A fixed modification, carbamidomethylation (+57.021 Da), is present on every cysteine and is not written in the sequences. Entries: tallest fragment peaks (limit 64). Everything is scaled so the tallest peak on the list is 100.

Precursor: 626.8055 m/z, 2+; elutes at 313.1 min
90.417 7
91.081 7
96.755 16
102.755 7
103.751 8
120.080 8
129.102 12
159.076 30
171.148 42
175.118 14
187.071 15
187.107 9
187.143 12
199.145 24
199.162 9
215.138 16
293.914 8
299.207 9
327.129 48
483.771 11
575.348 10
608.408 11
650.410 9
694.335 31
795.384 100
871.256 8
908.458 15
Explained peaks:
- y1 +R, 175.118
- y6, 694.335
- y7 +T, 795.384
- y8 +I, 908.458
- b2 +DA, 187.071
- b4-H2O, 327.129
- a2, 159.076
- int. TI-CO, 187.143
- int. TI, 215.138
Putative IDs:
1) DAGTITGMTVMR - 0.90
Modified residues: none; Chemical formula: C50H89N15O18S2; Calculated monoisotopic mass: 1251.5951 Da; Precursor mass error: +1.0 ppm; Bond coverage: 5 of 11; Protein match: Endoplasmic reticulum chaperone BIP (TRIADDRAFT_63625, B3RNC0); Position in protein: 187-198; Order not fixed by the main ion series: D1-A2, G3-T4, G7-M11

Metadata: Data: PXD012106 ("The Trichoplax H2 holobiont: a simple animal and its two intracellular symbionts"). Species: Trichoplax sp. H2. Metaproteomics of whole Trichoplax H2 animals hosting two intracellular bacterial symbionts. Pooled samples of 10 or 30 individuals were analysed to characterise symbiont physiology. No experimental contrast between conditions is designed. Sample conditions: material: whole animals. Enzyme: trypsin. Acquired on Q Exactive with HCD.